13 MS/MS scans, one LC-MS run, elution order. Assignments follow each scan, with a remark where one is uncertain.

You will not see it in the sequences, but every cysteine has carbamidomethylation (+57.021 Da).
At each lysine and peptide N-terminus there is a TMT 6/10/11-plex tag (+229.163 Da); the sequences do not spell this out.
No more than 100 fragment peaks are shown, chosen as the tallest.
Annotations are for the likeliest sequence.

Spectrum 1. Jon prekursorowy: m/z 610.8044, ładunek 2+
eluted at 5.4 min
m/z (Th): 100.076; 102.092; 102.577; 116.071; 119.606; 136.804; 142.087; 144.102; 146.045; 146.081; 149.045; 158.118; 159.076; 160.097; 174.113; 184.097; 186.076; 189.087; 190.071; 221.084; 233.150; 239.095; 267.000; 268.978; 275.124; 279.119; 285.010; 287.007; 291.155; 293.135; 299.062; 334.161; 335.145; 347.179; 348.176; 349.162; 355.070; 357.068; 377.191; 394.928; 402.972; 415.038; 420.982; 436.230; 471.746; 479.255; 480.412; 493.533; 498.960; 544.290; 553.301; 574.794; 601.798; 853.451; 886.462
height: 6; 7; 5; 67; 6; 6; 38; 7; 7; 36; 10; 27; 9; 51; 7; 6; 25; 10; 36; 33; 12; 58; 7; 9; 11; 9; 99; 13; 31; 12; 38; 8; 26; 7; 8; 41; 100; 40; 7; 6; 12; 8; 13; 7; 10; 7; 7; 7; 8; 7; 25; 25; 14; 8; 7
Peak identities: -
Proposed peptide: no reliable match

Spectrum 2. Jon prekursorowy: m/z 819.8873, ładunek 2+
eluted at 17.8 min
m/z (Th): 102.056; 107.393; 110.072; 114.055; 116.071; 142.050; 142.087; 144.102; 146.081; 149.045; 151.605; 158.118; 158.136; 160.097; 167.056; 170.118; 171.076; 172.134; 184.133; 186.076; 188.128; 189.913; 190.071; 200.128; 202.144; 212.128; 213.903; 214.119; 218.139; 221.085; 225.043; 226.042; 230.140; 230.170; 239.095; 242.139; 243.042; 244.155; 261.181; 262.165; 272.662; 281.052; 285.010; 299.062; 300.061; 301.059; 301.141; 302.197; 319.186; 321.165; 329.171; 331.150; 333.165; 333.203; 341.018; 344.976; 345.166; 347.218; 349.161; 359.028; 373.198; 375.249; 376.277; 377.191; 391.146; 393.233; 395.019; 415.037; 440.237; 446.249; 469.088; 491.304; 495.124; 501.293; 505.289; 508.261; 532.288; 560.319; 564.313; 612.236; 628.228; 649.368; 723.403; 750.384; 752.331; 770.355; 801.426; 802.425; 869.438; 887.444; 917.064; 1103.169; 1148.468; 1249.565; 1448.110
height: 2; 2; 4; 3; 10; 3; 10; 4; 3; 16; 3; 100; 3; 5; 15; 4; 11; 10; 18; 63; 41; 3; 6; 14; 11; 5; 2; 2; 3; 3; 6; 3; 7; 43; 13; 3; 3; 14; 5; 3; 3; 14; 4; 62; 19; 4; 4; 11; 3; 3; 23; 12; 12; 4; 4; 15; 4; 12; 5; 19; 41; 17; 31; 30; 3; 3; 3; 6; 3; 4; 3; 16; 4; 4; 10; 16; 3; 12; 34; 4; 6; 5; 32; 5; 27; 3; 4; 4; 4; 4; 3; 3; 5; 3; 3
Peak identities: 102.056 (imm(E)); 110.072 (imm(H)); 230.170 (tag ion); 376.277 (y1); 393.233 (b1); 491.304 (y2); 508.261 (b2); 750.384 (y5); 752.331 (b4); 869.438 (y6-H2O); 887.444 (y6); 1148.468 (b8)
Proposed peptide: YDEDHSGDDK
Match probability: 0.90
Lower-ranked matches: none
Formula: C63[13C]8H105N15[15N]2O27
Calculated mass: 1637.7575 Da
Precursor error: +1.6 ppm
Species: Mus musculus

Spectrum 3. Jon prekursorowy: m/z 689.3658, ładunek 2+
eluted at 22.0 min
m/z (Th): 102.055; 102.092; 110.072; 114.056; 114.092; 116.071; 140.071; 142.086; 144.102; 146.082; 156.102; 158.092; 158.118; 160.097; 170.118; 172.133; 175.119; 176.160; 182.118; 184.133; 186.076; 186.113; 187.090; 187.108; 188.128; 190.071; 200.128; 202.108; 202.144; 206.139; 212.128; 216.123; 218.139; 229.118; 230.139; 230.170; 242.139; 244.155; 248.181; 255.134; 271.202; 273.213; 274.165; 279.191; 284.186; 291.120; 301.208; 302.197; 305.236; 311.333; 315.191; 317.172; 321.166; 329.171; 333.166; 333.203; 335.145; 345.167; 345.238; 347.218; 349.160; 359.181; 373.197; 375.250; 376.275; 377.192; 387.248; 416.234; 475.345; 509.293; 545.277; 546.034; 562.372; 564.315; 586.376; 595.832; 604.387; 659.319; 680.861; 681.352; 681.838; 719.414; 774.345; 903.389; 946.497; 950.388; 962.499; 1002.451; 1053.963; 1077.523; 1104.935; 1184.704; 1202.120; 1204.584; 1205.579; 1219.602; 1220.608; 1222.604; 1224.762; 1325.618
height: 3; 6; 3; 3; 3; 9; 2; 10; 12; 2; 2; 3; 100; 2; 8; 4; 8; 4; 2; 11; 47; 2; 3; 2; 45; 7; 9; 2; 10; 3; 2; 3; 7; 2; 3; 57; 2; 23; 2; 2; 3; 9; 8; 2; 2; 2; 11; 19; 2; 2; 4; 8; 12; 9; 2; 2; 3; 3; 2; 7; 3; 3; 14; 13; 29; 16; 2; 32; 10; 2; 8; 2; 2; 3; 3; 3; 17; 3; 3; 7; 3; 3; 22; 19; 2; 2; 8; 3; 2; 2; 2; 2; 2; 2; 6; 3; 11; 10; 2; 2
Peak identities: 102.055 (imm(E)); 230.170 (tag ion); 273.213 (a1); 301.208 (b1); 376.275 (y1); 416.234 (b2); 475.345 (y2); 545.277 (b3); 586.376 (y3-H2O); 604.387 (y3); 659.319 (b4); 719.414 (y4); 774.345 (b5); 903.389 (b6); 962.499 (y6); 1002.451 (b7); 1077.523 (y7)
Proposed peptide: ADENDEVK
Match probability: 0.99
Lower-ranked matches: none
Formula: C52[13C]8H98N12[15N]2O22
Calculated mass: 1376.7189 Da
Precursor error: -1.4 ppm
Species: Mus musculus

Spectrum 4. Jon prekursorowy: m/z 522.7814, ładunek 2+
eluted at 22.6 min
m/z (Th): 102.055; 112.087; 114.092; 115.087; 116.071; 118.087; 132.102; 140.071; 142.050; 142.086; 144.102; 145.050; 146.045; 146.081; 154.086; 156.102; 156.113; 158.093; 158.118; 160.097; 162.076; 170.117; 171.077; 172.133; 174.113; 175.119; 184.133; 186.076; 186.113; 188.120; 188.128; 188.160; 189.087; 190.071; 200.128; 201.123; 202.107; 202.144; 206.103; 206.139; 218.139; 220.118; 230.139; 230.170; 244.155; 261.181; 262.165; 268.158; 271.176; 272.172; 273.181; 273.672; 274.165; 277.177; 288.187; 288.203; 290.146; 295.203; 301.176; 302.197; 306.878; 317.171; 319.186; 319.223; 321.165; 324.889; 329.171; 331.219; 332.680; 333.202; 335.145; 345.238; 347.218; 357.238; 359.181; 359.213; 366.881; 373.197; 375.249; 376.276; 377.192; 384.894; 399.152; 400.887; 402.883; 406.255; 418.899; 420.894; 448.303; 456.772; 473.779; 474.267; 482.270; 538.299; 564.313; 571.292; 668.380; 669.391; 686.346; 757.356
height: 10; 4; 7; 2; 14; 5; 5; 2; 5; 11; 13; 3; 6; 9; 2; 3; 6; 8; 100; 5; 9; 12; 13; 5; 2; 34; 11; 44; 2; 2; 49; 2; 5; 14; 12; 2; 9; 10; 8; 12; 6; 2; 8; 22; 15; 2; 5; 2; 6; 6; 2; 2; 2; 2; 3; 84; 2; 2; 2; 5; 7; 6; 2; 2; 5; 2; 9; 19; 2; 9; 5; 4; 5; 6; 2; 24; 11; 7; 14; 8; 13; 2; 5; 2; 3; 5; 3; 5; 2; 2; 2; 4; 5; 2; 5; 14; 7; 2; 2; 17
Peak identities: 102.055 (imm(E)); 112.087 (imm(R-NH3)); 158.093 (y1-NH3); 175.119 (y1); 230.170 (tag ion); 271.176 (y2-NH3); 288.203 (y2); 331.219 (a1); 359.213 (b1); 399.152 (PDAD internal); 474.267 (y4); 571.292 (b3); 686.346 (y6); 757.356 (b5)
Proposed peptide: EPDADIR
Match probability: 0.35
Lower-ranked matches: none

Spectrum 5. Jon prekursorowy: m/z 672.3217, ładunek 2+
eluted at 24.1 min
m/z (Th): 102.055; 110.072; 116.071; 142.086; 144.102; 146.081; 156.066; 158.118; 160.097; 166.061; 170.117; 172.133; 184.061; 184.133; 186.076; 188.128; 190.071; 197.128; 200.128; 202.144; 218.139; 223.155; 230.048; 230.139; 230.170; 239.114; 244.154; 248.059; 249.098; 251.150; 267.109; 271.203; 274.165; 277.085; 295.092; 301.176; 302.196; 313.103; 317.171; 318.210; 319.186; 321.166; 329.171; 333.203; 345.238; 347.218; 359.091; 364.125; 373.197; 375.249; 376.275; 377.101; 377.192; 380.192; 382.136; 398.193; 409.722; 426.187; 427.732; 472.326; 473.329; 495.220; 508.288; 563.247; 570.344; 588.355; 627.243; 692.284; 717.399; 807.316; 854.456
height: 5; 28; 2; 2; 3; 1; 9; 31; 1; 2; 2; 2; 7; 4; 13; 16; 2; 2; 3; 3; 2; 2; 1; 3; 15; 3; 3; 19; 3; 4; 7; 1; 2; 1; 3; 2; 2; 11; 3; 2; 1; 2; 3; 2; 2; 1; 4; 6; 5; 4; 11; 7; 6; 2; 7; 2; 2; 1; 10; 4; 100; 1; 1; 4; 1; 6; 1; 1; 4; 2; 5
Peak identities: -
Proposed peptide: unidentified

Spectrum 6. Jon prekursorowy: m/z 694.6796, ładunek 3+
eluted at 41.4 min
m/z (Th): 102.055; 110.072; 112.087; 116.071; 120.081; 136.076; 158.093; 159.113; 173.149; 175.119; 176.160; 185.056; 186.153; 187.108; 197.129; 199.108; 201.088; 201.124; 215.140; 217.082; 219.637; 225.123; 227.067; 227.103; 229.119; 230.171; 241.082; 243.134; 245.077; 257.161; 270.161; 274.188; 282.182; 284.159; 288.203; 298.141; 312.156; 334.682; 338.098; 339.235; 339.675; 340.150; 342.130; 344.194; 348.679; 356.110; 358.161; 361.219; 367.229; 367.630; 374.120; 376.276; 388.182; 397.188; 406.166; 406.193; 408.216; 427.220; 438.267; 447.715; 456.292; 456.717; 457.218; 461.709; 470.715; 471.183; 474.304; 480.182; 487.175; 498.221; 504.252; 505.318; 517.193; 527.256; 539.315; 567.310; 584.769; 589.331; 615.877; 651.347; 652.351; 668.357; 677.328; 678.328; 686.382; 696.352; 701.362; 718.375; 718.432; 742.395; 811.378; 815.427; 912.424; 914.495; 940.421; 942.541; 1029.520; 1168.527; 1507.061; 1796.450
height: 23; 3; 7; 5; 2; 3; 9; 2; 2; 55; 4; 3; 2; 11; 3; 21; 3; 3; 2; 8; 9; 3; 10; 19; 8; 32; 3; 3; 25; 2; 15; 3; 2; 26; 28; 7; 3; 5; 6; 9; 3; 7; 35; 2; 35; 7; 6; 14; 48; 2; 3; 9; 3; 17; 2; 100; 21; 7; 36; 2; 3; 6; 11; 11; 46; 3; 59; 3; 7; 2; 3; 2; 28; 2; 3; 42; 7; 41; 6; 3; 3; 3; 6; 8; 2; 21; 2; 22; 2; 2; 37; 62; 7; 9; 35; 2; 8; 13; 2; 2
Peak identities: 102.055 (imm(E)); 110.072 (imm(H)); 112.087 (imm(R-NH3)); 158.093 (y1-NH3); 159.113 (SV-CO internal); 175.119 (y1); 187.108 (SV internal); 197.129 (VP internal); 199.108 (PE-CO internal); 201.088 (AE internal); 201.124 (IS internal); 215.140 (EL-CO internal); 217.082 (ED-CO internal); 219.637 (b2++); 225.123 (EL-H2O internal); 227.067 (ED-H2O internal); 227.103 (PE internal); 229.119 (LD internal); 230.171 (tag ion); 243.134 (EL internal); 245.077 (ED internal); 257.161 (y2-NH3); 274.188 (y2); 284.159 (b3++); 312.156 (DVP internal); 339.235 (a1); 339.675 (b4-H2O++); 340.150 (DEL-H2O internal); 342.130 (PED internal); 344.194 (y3-NH3); 348.679 (b4++); 356.110 (EED-H2O internal); 358.161 (DEL internal); 361.219 (y3); 367.229 (b1); 374.120 (EED internal); 397.188 (b5-H2O++); 406.193 (b5++); 408.216 (y7++); 438.267 (b2); 456.292 (y4-H2O); 461.709 (b6-H2O++); 470.715 (b6++); 474.304 (y4); 527.256 (b7++); 539.315 (a3); 567.310 (b3); 584.769 (b8++); 589.331 (y5); 668.357 (a4); 696.352 (b4); 718.375 (y6); 811.378 (b5); 815.427 (y7); 912.424 (a6); 914.495 (y8); 940.421 (b6); 1029.520 (y9); 1168.527 (b8)
Proposed peptide: HAEEDELDVPEDISVR
Match probability: 0.99
Lower-ranked matches: none
Formula: C85[13C]4H141N22[15N]O34
Calculated mass: 2081.0116 Da
Precursor error: +2.6 ppm
Species: Mus musculus

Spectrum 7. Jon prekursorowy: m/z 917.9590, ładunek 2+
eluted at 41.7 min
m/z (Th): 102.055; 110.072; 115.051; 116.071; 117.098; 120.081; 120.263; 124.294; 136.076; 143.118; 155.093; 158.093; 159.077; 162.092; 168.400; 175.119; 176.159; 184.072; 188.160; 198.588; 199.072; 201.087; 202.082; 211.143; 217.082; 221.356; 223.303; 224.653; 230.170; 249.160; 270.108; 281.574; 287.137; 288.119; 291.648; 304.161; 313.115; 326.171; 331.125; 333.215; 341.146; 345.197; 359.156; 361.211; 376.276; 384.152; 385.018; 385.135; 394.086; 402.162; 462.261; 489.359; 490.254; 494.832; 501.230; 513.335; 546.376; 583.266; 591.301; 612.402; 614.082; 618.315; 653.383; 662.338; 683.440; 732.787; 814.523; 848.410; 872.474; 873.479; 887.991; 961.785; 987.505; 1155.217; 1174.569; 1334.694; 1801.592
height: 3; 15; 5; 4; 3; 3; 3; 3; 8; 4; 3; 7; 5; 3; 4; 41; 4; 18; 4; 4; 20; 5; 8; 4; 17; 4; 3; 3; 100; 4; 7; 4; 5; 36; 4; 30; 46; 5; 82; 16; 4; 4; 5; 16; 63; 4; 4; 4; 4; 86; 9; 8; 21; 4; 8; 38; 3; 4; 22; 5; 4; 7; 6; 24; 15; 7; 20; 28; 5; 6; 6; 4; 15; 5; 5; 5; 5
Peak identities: 102.055 (imm(E)); 158.093 (y1-NH3); 175.119 (y1); 230.170 (tag ion); 287.137 (y2-NH3); 304.161 (y2); 326.171 (PID internal); 333.215 (a1); 361.211 (b1); 462.261 (a2); 490.254 (b2); 591.301 (b3); 662.338 (b4); 848.410 (y7); 872.474 (b6); 987.505 (b7)
Proposed peptide: METAPIDTSNIEER
Match probability: 0.99
Lower-ranked matches: none
Formula: C73[13C]4H128N19[15N]O29S
Calculated mass: 1833.8981 Da
Precursor error: +2.9 ppm
Species: Mus musculus

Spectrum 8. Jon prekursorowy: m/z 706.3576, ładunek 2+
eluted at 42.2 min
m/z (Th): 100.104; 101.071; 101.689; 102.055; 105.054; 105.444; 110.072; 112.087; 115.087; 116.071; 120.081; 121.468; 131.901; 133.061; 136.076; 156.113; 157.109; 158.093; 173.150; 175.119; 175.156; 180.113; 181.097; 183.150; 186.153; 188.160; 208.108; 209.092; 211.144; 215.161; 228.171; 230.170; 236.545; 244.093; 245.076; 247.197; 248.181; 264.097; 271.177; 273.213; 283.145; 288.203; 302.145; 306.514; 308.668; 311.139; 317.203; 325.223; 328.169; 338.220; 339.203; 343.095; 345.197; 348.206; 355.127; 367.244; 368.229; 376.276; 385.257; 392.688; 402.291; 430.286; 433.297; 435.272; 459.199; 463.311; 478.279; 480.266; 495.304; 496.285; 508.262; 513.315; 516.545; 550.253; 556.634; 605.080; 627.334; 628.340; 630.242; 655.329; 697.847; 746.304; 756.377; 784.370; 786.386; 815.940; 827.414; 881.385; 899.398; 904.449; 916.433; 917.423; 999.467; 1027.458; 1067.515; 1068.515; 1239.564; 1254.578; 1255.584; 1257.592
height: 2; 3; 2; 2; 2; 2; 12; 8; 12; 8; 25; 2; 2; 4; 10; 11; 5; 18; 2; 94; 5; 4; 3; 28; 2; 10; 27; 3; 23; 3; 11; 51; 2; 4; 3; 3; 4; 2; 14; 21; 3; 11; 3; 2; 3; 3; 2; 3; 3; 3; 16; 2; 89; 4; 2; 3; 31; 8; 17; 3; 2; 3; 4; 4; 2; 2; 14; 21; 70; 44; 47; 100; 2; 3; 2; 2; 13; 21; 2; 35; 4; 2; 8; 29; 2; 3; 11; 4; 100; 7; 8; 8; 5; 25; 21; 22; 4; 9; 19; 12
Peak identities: 101.071 (imm(Q)); 102.055 (imm(E)); 112.087 (imm(R-NH3)); 120.081 (imm(F)); 136.076 (imm(Y)); 157.109 (y1-H2O); 158.093 (y1-NH3); 175.119 (y1); 183.150 (PL-CO internal); 211.144 (PL internal); 230.170 (tag ion); 244.093 (DQ internal); 245.076 (ED internal); 271.177 (y2-NH3); 283.145 (YF-CO internal); 288.203 (y2); 311.139 (YF internal); 317.203 (a1); 339.203 (QPL internal); 345.197 (b1); 367.244 (y3-H2O); 368.229 (y3-NH3); 385.257 (y3); 480.266 (a2); 495.304 (y4-H2O); 496.285 (y4-NH3); 508.262 (b2); 513.315 (y4); 627.334 (a3); 628.340 (y5); 655.329 (b3); 697.847 (prec-NH3++); 756.377 (a4); 784.370 (b4); 881.385 (b5-H2O); 899.398 (b5); 904.449 (y7); 999.467 (a6); 1027.458 (b6); 1067.515 (y8); 1068.515 (y8 iso1)
Proposed peptide: DYFEDQPLR
Match probability: 0.99
Lower-ranked matches: none
Formula: C61[13C]4H95N14[15N]O20
Calculated mass: 1410.6982 Da
Precursor error: +1.7 ppm
Species: Mus musculus

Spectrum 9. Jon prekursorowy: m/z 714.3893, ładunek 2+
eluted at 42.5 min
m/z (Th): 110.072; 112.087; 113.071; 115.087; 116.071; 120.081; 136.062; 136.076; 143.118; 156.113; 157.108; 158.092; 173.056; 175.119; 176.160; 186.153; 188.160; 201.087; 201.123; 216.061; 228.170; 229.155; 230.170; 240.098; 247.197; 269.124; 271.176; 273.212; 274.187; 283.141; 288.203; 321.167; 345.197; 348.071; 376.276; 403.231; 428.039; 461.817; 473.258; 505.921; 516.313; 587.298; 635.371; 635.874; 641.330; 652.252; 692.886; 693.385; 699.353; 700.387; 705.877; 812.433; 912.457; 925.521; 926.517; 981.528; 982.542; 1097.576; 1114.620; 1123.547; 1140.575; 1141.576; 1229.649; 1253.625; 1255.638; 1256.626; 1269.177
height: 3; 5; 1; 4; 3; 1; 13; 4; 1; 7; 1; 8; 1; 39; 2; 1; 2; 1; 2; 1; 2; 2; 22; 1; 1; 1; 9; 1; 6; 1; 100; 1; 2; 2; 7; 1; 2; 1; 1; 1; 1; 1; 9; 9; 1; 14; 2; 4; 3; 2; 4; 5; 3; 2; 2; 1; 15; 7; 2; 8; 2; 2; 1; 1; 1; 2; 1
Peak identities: 112.087 (imm(R-NH3)); 157.108 (y1-H2O); 158.092 (y1-NH3); 175.119 (y1); 230.170 (tag ion); 274.187 (y2); 403.231 (y3); 473.258 (b2); 516.313 (y4); 587.298 (b3); 700.387 (b4); 705.877 (prec-NH3++); 912.457 (b6)
Proposed peptide: QDNLPDIEVR
Match probability: 0.99
Lower-ranked matches: none
Formula: C58[13C]4H103N16[15N]O21
Calculated mass: 1426.7619 Da
Precursor error: +1.5 ppm
Species: Mus musculus

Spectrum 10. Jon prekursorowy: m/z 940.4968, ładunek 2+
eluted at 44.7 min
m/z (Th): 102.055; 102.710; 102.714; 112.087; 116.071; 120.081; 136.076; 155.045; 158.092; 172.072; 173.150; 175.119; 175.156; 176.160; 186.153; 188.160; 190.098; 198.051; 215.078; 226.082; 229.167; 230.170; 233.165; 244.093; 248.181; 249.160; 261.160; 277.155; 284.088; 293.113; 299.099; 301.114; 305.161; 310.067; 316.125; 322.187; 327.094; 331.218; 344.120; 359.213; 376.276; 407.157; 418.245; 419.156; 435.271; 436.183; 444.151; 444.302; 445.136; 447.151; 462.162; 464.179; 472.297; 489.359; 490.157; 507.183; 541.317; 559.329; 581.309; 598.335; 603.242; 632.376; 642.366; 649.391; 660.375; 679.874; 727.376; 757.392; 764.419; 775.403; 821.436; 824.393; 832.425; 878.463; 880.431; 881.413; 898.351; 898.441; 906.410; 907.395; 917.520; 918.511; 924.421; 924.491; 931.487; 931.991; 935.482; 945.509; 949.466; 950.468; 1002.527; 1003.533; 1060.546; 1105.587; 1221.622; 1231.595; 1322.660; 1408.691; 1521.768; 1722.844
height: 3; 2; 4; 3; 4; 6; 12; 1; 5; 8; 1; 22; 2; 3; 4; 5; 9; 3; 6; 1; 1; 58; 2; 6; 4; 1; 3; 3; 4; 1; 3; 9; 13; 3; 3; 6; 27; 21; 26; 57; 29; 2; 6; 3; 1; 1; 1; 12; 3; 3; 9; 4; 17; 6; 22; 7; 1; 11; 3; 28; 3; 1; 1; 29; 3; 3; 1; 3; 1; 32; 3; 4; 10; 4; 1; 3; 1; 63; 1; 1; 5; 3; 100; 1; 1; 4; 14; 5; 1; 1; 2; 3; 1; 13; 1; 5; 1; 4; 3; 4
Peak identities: 102.055 (imm(E)); 172.072 (GGG internal); 230.170 (tag ion); 331.218 (a1); 359.213 (b1); 376.276 (y1); 444.302 (a2); 472.297 (b2); 489.359 (y2); 541.317 (b3-H2O); 559.329 (b3); 642.366 (b4-H2O); 649.391 (y3); 660.375 (b4); 757.392 (b5-H2O); 764.419 (y4); 775.403 (b5); 821.436 (y5); 832.425 (b6); 878.463 (y6); 917.520 (a7); 931.487 (prec-H2O++); 931.991 (prec-NH3++); 935.482 (y7); 945.509 (b7); 1002.527 (b8); 1003.533 (b8 iso1); 1105.587 (y9); 1231.595 (b11); 1408.691 (y12); 1521.768 (y13)
Proposed peptide: EISTDGLGGGDCLK
Match probability: 0.99
Lower-ranked matches: none
Formula: C73[13C]8H136N18[15N]2O28S
Calculated mass: 1878.9763 Da
Precursor error: +1.5 ppm
Species: Mus musculus

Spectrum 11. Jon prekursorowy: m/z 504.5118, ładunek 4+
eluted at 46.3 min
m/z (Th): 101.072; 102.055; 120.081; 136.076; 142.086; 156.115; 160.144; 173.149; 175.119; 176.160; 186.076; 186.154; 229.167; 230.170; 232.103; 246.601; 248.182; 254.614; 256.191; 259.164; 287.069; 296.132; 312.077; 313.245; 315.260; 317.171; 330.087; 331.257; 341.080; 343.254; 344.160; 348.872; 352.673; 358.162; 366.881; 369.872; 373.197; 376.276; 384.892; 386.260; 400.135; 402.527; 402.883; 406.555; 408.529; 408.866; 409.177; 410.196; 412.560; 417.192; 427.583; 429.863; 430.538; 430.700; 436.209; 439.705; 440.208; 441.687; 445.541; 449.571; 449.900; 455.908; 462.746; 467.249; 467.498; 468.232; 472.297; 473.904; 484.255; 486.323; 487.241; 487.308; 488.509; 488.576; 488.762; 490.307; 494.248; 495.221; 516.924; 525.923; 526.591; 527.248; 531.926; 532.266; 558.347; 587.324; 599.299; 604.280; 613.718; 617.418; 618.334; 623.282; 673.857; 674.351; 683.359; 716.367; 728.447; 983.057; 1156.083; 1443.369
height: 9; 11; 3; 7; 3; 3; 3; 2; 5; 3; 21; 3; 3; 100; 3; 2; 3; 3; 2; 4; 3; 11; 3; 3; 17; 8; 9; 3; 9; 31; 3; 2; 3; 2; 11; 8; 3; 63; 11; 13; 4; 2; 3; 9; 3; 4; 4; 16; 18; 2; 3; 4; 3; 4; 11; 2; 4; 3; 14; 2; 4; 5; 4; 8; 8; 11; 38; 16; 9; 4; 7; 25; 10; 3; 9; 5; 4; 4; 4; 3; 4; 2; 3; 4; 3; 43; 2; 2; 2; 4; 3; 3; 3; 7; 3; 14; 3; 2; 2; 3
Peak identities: -
Proposed peptide: unknown

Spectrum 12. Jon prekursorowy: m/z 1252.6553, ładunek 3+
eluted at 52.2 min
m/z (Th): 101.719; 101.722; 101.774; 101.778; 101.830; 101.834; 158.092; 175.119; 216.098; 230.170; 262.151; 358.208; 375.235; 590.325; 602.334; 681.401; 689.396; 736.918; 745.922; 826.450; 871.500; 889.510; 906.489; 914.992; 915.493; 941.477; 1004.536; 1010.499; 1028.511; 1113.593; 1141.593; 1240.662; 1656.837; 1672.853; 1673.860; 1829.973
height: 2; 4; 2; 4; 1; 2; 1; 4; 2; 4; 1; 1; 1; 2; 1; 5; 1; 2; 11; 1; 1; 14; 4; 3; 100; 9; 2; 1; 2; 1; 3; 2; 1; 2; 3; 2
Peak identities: -
Proposed peptide: not identified

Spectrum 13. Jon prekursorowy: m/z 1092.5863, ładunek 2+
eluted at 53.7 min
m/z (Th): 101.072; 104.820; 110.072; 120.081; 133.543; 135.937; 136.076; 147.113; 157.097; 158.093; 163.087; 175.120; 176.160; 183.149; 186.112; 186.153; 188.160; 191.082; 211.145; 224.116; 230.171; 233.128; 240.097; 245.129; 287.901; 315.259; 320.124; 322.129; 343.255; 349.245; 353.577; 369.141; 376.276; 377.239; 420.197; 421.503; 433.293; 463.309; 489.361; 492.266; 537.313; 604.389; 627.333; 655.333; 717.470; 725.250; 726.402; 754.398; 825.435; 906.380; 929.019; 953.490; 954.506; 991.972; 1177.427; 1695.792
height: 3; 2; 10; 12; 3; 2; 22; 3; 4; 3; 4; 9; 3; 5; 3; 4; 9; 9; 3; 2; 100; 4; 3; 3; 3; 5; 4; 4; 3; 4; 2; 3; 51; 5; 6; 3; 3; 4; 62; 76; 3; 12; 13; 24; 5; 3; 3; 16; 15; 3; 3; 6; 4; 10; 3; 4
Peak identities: 101.072 (imm(Q)); 120.081 (imm(F)); 136.076 (imm(Y)); 230.171 (tag ion); 349.245 (a1); 376.276 (y1); 377.239 (b1); 489.361 (y2); 492.266 (b2); 604.389 (y3); 627.333 (a3); 655.333 (b3); 717.470 (y4); 726.402 (a4); 754.398 (b4); 825.435 (b5); 953.490 (b6)
Proposed peptide: FDYVAQQEQELDIK
Match probability: 0.99
Lower-ranked matches: none
Formula: C93[13C]8H156N20[15N]2O31
Calculated mass: 2183.1516 Da
Precursor error: +3.0 ppm
Species: Mus musculus

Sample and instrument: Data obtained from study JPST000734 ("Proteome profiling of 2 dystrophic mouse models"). Derived from Mus musculus. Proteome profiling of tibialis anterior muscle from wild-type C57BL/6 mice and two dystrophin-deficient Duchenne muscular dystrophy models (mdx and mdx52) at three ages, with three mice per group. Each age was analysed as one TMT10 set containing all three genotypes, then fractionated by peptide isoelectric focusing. Conditions of this sample: strain: C57BL/6 background; material: tibialis anterior muscle; health: mixed: healthy and Duchenne muscular dystrophy models; multiplexed genotypes: wild type, mdx, mdx52 (3 mice each); fraction: IEF fraction 13. For digestion, trypsin was used. Setup: Q Exactive, HCD.